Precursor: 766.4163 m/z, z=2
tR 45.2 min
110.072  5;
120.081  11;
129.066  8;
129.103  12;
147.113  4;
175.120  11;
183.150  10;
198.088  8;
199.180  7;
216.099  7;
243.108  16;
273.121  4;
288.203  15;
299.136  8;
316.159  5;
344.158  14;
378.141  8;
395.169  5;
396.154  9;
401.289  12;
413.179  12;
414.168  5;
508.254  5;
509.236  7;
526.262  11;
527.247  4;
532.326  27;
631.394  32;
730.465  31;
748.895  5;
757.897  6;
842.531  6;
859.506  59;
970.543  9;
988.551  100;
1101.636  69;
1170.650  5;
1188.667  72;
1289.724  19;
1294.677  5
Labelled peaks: 175.120 is y1 +R, 288.203 is y2 +L, 401.289 is y3 +I, 532.326 is y4 +M, 631.394 is y5 +V, 730.465 is y6 +V, 859.506 is y7 +E, 988.551 is y8 +E, 1101.636 is y9 +L, 1188.667 is y10 +S, 1289.724 is y11 +T, 129.066 is b2 +AG, 243.108 is b3 +N, 344.158 is b4 +T, 970.543 is y8-H2O, 1170.650 is y10-H2O, 413.179 is b5-H2O, 414.168 is b5-NH3, 526.262 is b6-H2O, 527.247 is b6-NH3, 316.159 is a4, 757.897 is precursor-NH3++, 198.088 is internal NT-H2O, 216.099 is internal NT, 273.121 is internal GNT
Best hit: AGNTSLEEVVMILR
Estimated confidence: very high, 99%
Other contenders: none
Modified residues: none; Formula: C65H114N18O22S; Calculated mass: 1530.8076 Da; Precursor mass error: +6.8 ppm; Intensity explained: 84%; From protein: 2-isopropylmalate synthase (Celly_2672, F0RAC6); Position in protein: 237-250; Neutral mass: 1530.818 Da

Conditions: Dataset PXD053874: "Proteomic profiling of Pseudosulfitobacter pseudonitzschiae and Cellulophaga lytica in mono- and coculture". The study's record names Cellulophaga lytica and Pseudosulfitobacter pseudonitzschiae. Conditions of this sample: material: cells from agar colonies; medium: RMAR agar (1.2% agar). Enzymatic digestion was performed using trypsin. Note that the data were acquired on Orbitrap Exploris 480 with HCD fragmentation.